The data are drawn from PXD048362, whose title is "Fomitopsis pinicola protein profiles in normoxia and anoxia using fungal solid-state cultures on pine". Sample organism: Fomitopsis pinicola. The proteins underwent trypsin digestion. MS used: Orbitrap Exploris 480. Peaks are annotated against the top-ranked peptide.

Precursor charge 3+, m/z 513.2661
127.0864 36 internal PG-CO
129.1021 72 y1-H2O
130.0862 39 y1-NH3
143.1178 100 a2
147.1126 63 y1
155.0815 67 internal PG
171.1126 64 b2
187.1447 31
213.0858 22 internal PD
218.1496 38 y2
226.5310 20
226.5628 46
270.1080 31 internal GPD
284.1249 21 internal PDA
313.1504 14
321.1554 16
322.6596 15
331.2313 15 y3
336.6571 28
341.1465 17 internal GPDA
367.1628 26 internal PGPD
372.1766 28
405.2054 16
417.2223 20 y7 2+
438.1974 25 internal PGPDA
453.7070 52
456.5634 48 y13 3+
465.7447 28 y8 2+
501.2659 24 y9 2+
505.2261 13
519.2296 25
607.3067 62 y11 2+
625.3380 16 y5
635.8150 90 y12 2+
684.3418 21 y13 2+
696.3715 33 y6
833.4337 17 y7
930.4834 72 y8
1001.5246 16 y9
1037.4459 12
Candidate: VAPGPDAPHAYMLAK
Probability: 99%
PTMs: none
Chemical formula: C70H108N18O19S
Backbone bonds with an ion: 11 of 14
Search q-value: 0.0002
Protein: Major royal jelly protein (FOMPIDRAFT_1033401, S8F620)
Residues: 322-336
Residues whose order the peaks leave open: V1-A2, P5-D6, Y11-M12